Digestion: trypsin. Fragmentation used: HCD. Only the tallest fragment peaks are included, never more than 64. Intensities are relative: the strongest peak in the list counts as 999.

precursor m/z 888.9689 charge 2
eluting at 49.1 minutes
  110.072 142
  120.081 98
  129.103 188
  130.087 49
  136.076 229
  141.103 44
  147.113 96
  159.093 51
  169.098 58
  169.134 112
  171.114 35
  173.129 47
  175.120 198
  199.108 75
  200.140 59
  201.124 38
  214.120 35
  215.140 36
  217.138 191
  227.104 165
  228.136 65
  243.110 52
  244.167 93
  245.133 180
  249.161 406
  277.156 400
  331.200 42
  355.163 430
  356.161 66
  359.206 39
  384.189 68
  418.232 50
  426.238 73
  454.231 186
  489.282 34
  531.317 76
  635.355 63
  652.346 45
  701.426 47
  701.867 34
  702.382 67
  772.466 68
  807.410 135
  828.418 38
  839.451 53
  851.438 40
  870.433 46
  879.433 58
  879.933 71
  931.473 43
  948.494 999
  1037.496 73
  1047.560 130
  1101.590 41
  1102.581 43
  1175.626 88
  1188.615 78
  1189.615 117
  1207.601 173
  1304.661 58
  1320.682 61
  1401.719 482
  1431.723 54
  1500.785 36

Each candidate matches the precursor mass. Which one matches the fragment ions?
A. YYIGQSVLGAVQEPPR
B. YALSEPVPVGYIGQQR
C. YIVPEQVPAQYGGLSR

The peptide is YIVPEQVPAQYGGLSR (C). Number of matched b and y ions: 1 for A, 1 for B and 11 for C.

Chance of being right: 0.99
Fragment ions:
imm Y: 136.076
internal PA-CO: 141.103
internal PA: 169.098
internal GL: 171.114
internal LS-CO: 173.129
y1: 175.120
internal PE-CO: 199.108
internal QV-CO: 200.140
internal LS: 201.124
internal PE: 227.104
internal QV: 228.136
a2: 249.161
b2: 277.156
internal PEQ: 355.163
internal VPEQ: 454.231
y5: 489.282
y6: 652.346
y8: 851.438
y9-NH3: 931.473
y9: 948.494
y10: 1047.560
y11: 1175.626
y12: 1304.661
y13: 1401.719
y14: 1500.785
Probably mixed in: IMVNQSDDVAGIISSPK [z=2] - y1 147.113, y2 244.167, b2 245.133, y3 331.200, y4 418.232, y5 531.317, y7 701.426, y11 1101.590, y12 1188.615